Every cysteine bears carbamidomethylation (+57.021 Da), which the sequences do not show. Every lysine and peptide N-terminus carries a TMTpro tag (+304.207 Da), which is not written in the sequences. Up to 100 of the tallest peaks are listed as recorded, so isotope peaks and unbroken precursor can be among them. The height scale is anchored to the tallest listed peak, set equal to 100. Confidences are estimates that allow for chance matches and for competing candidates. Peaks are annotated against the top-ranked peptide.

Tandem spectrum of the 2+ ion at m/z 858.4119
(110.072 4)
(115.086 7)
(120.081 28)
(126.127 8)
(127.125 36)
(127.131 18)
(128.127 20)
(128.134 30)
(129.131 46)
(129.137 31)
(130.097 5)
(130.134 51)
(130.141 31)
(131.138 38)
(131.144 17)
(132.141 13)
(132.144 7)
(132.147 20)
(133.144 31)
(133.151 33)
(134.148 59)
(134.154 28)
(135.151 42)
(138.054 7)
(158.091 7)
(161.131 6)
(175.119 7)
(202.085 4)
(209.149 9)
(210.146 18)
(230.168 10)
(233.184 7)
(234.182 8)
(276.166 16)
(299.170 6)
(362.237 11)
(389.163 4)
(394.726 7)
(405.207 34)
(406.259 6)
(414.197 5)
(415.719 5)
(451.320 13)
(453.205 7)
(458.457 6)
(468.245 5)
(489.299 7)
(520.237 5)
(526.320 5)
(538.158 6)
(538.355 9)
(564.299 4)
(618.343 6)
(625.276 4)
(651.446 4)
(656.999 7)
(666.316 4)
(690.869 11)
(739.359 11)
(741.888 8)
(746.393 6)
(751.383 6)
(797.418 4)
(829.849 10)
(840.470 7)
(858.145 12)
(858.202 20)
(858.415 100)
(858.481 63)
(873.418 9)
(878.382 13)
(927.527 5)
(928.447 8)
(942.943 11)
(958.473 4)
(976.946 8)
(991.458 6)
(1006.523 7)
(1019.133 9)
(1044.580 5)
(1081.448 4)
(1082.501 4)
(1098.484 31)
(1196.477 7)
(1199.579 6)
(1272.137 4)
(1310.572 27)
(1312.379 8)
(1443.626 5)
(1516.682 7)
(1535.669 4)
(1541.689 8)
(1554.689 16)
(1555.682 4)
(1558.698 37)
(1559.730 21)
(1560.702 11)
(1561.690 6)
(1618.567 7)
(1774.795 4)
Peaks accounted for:
175.119: y1+
276.166: y2+
405.207: y3+
520.237: y4+
1098.484: y9+
1310.572: y11+
406.259: b1+
618.343: b3+
746.393: b4+
1541.689: b11+
158.091: y1-NH3+
1081.448: y9-NH3+
1196.477: y10-NH3+
858.415: parent++
120.081: imm(F)
126.127: tag reporter
127.125: tag reporter
127.131: tag reporter
128.127: tag reporter
128.134: tag reporter
129.131: tag reporter
129.137: tag reporter
130.134: tag reporter
130.141: tag reporter
131.138: tag reporter
131.144: tag reporter
132.141: tag reporter
132.144: tag reporter
132.147: tag reporter
133.144: tag reporter
133.151: tag reporter
134.148: tag reporter
134.154: tag reporter
135.151: tag reporter
Best candidate: TPDQFMTADETR
Estimated probability: 99%
Mods: only the fixed ones
Chemical formula: C66[13C]7H115N17[15N]2O26S
Mass error: -3.8 ppm
Share of listed intensity explained: 59%
Cleavages seen: 7 of 11
Neutral mass: 1714.809 Da
Termini: one end was not made by the enzyme
Stretches of unproven order: P2-D3, F5-A8

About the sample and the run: This sample is of Homo sapiens origin. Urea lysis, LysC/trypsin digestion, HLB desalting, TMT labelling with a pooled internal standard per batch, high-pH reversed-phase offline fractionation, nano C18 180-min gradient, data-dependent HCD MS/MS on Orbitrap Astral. Recorded for this sample: run type: fraction series; material: spinal cord tissue; extract: high-pH reversed-phase peptide fraction; fraction: 49. The digesting enzyme was trypsin. Acquisition details: instrument Orbitrap Astral, fragmentation HCD.